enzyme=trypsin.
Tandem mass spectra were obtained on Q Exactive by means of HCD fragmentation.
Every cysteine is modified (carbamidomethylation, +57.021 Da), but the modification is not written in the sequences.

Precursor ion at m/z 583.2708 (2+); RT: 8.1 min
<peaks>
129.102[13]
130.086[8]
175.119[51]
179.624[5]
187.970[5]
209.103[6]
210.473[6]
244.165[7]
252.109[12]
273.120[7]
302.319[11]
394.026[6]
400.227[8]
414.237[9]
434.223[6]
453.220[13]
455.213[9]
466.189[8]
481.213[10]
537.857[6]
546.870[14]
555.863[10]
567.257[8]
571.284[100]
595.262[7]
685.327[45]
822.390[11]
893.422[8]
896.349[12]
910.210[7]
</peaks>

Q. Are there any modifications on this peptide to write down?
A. Modifications to report: none.

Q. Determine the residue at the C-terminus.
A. R = arginine.

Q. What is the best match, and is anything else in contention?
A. ASNAHNPPSDR
Confidence in the match: secure, 99%
Runners-up: -

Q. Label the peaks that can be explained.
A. 175.119 (y1), 209.103 (int AH), 252.109 (int HN), 273.120 (b3), 453.220 (a5), 481.213 (b5), 571.284 (y5), 595.262 (b6), 685.327 (y6), 822.390 (y7), 893.422 (y8)

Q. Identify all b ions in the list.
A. b3, b5 and b6.

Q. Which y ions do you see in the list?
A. y1, y5, y6, y7 and y8.

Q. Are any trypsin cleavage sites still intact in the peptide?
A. No missed sites.